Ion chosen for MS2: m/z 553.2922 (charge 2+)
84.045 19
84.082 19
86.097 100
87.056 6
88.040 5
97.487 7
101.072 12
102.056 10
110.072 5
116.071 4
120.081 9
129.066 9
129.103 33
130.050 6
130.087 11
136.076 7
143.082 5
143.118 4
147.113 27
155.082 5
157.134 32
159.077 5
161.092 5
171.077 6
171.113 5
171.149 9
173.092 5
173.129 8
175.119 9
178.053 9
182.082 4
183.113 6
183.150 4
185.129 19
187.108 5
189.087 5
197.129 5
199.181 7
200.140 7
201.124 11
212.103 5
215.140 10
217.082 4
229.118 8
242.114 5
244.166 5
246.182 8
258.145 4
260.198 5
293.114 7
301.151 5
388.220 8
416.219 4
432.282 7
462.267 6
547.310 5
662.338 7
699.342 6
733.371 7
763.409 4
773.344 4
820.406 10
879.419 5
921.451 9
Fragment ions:
ion	m/z
imm K-NH3	84.08
imm L/I	86.10
imm D	88.04
y1-H2O	129.10
y1-NH3	130.09
y1	147.11
a2	157.13
b2	185.13
y2	246.18
y4	432.28
y5	547.31
y6	662.34
y7	733.37
y8	820.41
y9	921.45
Putative peptide: LATSADDSVVK 0.99
Modifications: none
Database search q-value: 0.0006
Neutral mass: 1104.570 Da
Cleavage: one end was not made by the enzyme

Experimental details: Experimental condition: organism: Montipora capitata; material: coral tissue and skeletal matrix. Proteolytic enzyme: trypsin. Instrument: Q Exactive, HCD.